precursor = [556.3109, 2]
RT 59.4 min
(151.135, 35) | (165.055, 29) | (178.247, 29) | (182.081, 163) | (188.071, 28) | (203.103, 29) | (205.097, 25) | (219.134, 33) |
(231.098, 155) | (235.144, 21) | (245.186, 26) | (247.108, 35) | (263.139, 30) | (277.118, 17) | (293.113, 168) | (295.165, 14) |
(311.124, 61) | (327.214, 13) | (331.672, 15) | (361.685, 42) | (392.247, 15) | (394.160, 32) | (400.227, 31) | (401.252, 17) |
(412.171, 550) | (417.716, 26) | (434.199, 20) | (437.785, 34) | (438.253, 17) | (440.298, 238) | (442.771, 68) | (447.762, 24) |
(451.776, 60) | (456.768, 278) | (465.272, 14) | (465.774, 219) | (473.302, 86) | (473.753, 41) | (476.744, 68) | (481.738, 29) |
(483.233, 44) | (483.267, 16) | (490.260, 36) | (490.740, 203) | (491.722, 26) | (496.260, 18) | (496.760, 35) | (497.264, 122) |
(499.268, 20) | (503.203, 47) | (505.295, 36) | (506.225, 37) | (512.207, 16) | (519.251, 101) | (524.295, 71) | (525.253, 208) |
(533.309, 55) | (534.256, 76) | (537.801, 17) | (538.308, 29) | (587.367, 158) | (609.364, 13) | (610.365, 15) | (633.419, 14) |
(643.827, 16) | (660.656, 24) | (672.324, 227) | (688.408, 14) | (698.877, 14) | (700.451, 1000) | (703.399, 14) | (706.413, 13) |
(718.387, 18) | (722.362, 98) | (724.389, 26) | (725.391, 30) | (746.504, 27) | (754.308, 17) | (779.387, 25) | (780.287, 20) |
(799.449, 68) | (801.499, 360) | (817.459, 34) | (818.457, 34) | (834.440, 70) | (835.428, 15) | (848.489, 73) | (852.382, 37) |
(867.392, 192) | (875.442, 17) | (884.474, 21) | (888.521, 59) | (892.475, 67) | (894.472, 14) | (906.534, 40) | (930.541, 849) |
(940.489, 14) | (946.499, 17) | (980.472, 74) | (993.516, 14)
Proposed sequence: ARVIFITEY
Estimated confidence: very high, 99%
Modifications: none; Molecular formula: C53H82N12O14; Precursor error: -0.1 ppm; Explained intensity: 60%; Bond coverage: 7 of 8; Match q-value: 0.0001; Residues the ladder does not order: A1-R2
Interpreted peaks: 182.081 y1, 203.103 int(TE-CO), 231.098 int(TE), 293.113 y2-H2O, 311.124 y2, 327.214 b3, 392.247 b7-H2O++, 394.160 y3-H2O, 401.252 b7++, 412.171 y3, 440.298 b4, 456.768 b8-H2O++, 465.774 b8++, 525.253 y4, 587.367 b5, 672.324 y5, 700.451 b6, 801.499 b7, 884.474 y7, 930.541 b8

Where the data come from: This sample is of Homo sapiens origin. Immunopeptidome study searching for HLA class I ligands derived from upstream open reading frames (uORFs) in malignant and benign tissues to find tumor-associated antigens. This deposit holds only benign CD34-enriched hematopoietic progenitor cells from five donors, each measured in 3 to 5 technical replicate injections. Conditions of this sample: material: CD34-enriched hematopoietic progenitor cells from mobilized blood; clinical group: benign (no hematological malignancy); extract: HLA class I peptides (W6/32 immunoaffinity); method: nano-LC-MS/MS, Orbitrap Fusion Lumos, CID, positive. The peptides were not produced by a protease digestion step. The spectra were recorded with CID fragmentation.